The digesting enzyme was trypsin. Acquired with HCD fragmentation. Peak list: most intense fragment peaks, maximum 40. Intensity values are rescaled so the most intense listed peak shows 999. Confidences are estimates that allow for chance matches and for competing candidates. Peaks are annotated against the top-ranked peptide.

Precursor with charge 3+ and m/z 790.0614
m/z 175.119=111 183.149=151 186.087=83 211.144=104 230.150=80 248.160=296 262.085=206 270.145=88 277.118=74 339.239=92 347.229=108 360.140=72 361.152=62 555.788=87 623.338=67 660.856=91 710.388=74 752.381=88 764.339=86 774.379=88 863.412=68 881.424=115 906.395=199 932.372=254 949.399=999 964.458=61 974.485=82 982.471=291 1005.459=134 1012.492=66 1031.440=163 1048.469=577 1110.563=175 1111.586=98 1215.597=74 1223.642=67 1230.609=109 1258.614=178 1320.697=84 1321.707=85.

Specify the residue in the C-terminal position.
Lysine, K.

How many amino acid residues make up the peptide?
It has 20 residues.

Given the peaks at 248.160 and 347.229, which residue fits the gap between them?
The peaks are 99.069 apart, matching valine (V) with residue mass 99.068.

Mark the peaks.
183.149 (PL-CO internal), 186.087 (b2+), 211.144 (PL internal), 230.150 (y2-H2O+), 248.160 (y2+), 277.118 (FE internal), 339.239 (PLK internal), 347.229 (y3+), 360.140 (TEE internal), 555.788 (y9++), 623.338 (y5+), 660.856 (y11++), 710.388 (y12++), 752.381 (y6+), 863.412 (y7-H2O+), 881.424 (y7+), 932.372 (b8-NH3+), 949.399 (b8+), 964.458 (y8-H2O+), 982.471 (y8+), 1031.440 (b9-NH3+), 1048.469 (b9+), 1110.563 (y9+), 1223.642 (y10+), 1230.609 (a11+), 1258.614 (b11+), 1320.697 (y11+), 1321.707 (y11+ isotope)

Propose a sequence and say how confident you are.
[Carbamyl]-AAFERESDVPLKTEEFEVTK - 0.99